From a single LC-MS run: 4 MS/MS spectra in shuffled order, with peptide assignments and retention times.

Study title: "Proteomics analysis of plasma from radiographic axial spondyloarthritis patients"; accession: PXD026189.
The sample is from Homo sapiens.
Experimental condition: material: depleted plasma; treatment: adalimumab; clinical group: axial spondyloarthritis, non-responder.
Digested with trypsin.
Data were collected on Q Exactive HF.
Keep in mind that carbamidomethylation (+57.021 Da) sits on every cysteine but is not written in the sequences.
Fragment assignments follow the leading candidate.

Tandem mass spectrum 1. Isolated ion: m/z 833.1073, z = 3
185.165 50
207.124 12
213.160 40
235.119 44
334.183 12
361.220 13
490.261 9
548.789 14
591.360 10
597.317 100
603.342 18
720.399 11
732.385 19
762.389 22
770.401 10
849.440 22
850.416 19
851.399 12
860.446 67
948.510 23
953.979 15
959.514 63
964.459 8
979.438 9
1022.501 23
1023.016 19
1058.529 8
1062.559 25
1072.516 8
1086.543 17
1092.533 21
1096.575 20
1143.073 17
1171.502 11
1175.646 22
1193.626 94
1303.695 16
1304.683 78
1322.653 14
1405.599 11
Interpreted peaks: 361.220 is y3 +VSR | 490.261 is y4 +E | 603.342 is y5 +I | 732.385 is y6 +E | 860.446 is y7 +Q | 959.514 is y8 +V | 1096.575 is y9 +H | 548.789 is y9^2+ | 1193.626 is y10 +P | 597.317 is y10^2+ | 1322.653 is y11 +E | 953.979 is y16^2+ | 1022.501 is y17^2+ +H | 1086.543 is y19^2+ +GA | 1143.073 is y20^2+ +L | 762.389 is y20^3+ | 213.160 is b2 +VI | 591.360 is b6 | 720.399 is b7 +Q(deam) | 849.440 is b8 +E | 948.510 is b9 +V | 1062.559 is b10 +N | 1175.646 is b11 +L | 1304.683 is b12 +E | 185.165 is a2 | 207.124 is int PH-CO | 235.119 is int PH
Peptide matches:
1. VILGAHQ(deam)EVNLEPHVQEIEVSR: very high, 99%
Eluted at 56.5 min

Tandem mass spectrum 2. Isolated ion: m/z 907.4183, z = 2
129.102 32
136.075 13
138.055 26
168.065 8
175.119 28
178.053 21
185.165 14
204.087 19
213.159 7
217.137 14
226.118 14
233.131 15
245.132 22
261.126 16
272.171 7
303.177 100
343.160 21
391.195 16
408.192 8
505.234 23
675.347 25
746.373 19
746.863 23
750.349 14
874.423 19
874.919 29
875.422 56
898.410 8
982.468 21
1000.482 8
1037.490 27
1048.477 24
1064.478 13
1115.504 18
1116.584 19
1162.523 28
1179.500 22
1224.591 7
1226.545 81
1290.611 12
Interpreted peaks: 175.119 is y1 +R | 303.177 is y2 +Q | 505.234 is y4 +SD | 675.347 is y6 +GI | 746.373 is y7 +A | 1064.478 is y10 +GNM(ox) | 1179.500 is y11 +N(deam) | 245.132 is b2 +ML | 750.349 is b6 | 1000.482 is y10-CH4SO | 1115.504 is y11-CH4SO | 217.137 is a2 | 898.410 is p-H2O^2+ | 391.195 is int FDK
Peptide matches:
1. MLFDKN(deam)GNM(ox)AGISDQR: very high, 98%
Eluted at 42.9 min

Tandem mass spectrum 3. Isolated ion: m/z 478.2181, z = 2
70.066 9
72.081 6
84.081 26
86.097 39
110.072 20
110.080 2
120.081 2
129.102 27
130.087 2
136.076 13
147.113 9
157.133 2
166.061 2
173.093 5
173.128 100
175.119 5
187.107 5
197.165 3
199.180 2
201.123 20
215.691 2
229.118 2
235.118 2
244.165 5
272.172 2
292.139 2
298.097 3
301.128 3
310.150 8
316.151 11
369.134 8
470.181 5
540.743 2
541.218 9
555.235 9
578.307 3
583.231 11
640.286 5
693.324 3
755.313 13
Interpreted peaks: 173.093 is y2 +PG | 310.150 is y3 +H | 470.181 is y4 +C | 541.218 is y5 +A | 640.286 is y6 +V | 755.313 is y7 +D | 201.123 is b2 +SI | 316.151 is b3 +D | 292.139 is y3-H2O | 173.128 is a2 | 229.118 is int ID | 235.118 is int HP | 298.097 is int CH | 369.134 is int ACH | 70.066 is immonium P | 72.081 is immonium V | 86.097 is immonium L/I | 110.072 is immonium H
Peptide matches:
1. SIDVACHPG: very high, 99%
Eluted at 24.6 min

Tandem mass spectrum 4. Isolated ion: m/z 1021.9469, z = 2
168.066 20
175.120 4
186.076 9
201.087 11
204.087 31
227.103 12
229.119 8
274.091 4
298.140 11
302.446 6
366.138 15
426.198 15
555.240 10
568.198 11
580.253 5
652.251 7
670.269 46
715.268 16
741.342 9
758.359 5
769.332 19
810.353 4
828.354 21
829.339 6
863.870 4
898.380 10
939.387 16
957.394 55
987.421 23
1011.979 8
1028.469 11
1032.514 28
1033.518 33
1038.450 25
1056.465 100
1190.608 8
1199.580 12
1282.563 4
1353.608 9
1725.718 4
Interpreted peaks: 987.421 is y9 | 568.198 is b5 | 715.268 is b6 +F | 828.354 is b7 +L | 957.394 is b8 +E | 1056.465 is b9 +V | 1282.563 is b11 +PE | 1353.608 is b12 +A | 741.342 is b13^2+ +Q | 1725.718 is b15 +ED | 201.087 is y2-H2O | 810.353 is b7-H2O | 939.387 is b8-H2O | 1038.450 is b9-H2O | 1028.469 is a9 | 227.103 is int PE | 229.119 is int EV | 298.140 is int PEA | 426.198 is int PEAQ | 555.240 is int PEAQE | 670.269 is int PEAQED
Peptide matches:
1. EGDHEFLEVPEAQEDVEA: very high, 99%
Eluted at 69.8 min